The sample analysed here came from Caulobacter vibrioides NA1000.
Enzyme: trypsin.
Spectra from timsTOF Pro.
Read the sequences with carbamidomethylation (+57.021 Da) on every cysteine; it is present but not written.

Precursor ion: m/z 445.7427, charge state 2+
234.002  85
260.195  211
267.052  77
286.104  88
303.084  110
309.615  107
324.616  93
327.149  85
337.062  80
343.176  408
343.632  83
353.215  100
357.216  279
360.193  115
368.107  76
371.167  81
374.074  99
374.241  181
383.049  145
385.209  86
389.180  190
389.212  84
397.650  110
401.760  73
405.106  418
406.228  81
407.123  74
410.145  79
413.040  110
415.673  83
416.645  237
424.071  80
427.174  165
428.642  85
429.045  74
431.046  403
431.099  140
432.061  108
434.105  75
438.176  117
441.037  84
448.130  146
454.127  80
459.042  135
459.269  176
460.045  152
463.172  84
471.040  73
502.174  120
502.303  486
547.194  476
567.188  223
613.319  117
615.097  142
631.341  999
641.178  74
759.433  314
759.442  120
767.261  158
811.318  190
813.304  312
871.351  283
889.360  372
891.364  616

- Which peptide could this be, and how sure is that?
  {"MKEIVDR": "95%"}

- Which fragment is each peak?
  631.341	y5
502.303	y4
759.433	y6
389.180	b3
613.319	y5-H2O
389.212	y3